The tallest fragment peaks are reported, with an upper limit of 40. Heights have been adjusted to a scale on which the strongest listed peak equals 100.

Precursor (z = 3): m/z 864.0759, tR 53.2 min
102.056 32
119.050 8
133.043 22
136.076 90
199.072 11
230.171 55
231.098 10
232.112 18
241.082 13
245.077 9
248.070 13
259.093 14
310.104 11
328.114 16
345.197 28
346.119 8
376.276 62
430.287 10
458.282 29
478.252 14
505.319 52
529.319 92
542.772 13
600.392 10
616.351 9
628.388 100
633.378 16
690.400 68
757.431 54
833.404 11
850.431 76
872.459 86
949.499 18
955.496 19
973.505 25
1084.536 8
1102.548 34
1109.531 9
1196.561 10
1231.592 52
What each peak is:
m/z 376.276: y1 +K(tmt)
m/z 505.319: y2 +E
m/z 633.378: y3 +Q
m/z 690.400: y4 +G
m/z 850.431: y5 +C(cam)
m/z 949.499: y6 +V
m/z 1109.531: y7 +C(cam)
m/z 1196.561: y8 +S
m/z 345.197: b1 +(tmt)-D
m/z 458.282: b2 +L
m/z 529.319: b3 +A
m/z 628.388: b4 +V
m/z 757.431: b5 +E
m/z 872.459: b6 +D
m/z 973.505: b7 +T
m/z 1102.548: b8 +E
m/z 1231.592: b9 +E
m/z 616.351: y3-NH3
m/z 833.404: y5-NH3
m/z 955.496: b7-H2O
m/z 1084.536: b8-H2O
m/z 430.287: a2
m/z 600.392: a4
m/z 231.098: internal TE
m/z 241.082: internal EE-H2O
m/z 245.077: internal ED
m/z 248.070: internal SC(cam)
m/z 259.093: internal EE
m/z 346.119: internal C(cam)GQ
m/z 102.056: imm E
m/z 133.043: imm C(cam)
m/z 136.076: imm Y
m/z 230.171: whole tag
Matches:
#1 (tmt)-DLAVEDTEEYSC(cam)VC(cam)GQEK(tmt) - 0.99
Molecular formula: C102[13C]8H174N24[15N]2O41S2; Explained intensity: 93%; Source protein: Obscurin (Obscn, A2AAJ9); Location: 4718-4735; Residues the ladder does not order: none

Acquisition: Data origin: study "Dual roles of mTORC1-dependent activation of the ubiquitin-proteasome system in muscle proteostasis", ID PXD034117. The sample is from Mus musculus. Conditions of this sample: material: skeletal muscle. Digestion: trypsin. The measurements were made on Q Exactive HF.